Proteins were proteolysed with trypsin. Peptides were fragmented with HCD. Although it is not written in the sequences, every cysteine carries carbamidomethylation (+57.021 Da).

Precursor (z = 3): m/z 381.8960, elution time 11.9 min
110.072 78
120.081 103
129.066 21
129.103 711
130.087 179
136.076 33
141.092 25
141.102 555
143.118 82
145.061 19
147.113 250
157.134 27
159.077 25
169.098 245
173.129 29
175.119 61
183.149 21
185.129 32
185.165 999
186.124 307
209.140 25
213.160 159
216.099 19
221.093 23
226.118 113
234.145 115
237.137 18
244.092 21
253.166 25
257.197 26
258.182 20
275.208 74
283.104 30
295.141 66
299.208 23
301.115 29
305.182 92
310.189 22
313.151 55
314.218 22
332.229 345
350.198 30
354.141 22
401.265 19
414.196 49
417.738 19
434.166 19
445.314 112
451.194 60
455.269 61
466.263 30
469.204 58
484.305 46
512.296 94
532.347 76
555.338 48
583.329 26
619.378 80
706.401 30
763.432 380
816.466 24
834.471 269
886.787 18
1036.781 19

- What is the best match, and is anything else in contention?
  VIPAGSSSIGKK (confident, 99%)

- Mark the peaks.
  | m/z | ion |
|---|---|
| 147.113 | y1 |
| 275.208 | y2 |
| 332.229 | y3 |
| 445.314 | y4 |
| 532.347 | y5 |
| 619.378 | y6 |
| 310.189 | y6++ |
| 763.432 | y8 |
| 834.471 | y9 |
| 417.738 | y9++ |
| 466.263 | y10++ |
| 213.160 | b2 |
| 129.103 | y1-H2O |
| 130.087 | y1-NH3 |
| 257.197 | y2-H2O |
| 258.182 | y2-NH3 |
| 314.218 | y3-H2O |
| 185.165 | a2 |
| 129.066 | int. AG |
| 141.102 | int. PA-CO |
| 145.061 | int. GS |
| 169.098 | int. PA |
| 186.124 | int. GK |
| 216.099 | int. AGS |
| 226.118 | int. PAG |
| 299.208 | int. IGK |
| 313.151 | int. PAGS |

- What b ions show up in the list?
  b2.

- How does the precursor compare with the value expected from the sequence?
  The mass error is +0.2 ppm, as the calculated m/z is 381.8959.